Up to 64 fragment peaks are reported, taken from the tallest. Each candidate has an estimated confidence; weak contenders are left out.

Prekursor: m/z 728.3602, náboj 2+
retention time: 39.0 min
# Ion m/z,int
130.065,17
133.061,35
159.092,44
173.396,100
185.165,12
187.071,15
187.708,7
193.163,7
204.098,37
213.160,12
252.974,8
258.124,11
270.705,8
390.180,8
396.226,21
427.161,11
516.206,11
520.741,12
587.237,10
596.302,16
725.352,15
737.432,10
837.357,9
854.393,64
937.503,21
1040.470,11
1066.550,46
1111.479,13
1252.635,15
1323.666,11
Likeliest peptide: VLPVAQEAEEWAN, 99%
Chemical formula: C65H98N16O22; Calculated mass: 1454.7042 Da; Share of listed intensity explained: 48%; Backbone bonds with an ion: 6 of 12; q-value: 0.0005; From protein: Threonine--tRNA ligase (thrZ, A0A0D8FXE8); Protein positions: 545-557; Organism: Ferrimicrobium acidiphilum; Measured neutral mass: 1454.706 Da; Order not fixed by the main ion series: V1-L2, P3-E7, A8-E9
Peak annotations: 133.061 y1 | 159.092 Imm-W | 185.165 a2 | 187.071 y2-NH3 | 204.098 y2 | 213.160 b2 | 258.124 int WA | 390.180 y3 | 396.226 int PVAQ | 737.432 b7 | 937.503 b9 | 1066.550 b10 | 1252.635 b11 | 1323.666 b12

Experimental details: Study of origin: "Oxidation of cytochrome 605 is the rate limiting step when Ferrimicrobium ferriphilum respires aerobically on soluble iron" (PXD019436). Species: Ferrimicrobium acidiphilum DSM 19497. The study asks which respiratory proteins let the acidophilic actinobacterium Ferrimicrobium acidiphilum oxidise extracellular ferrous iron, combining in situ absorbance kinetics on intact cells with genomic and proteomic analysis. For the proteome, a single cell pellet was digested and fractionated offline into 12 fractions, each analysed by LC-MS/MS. Conditions of this sample: run type: fraction series; strain: DSM 19497; material: cells; fraction: basic reverse phase fraction 06. enzyme=trypsin. The spectra come from Orbitrap Fusion, and fragmentation was by HCD.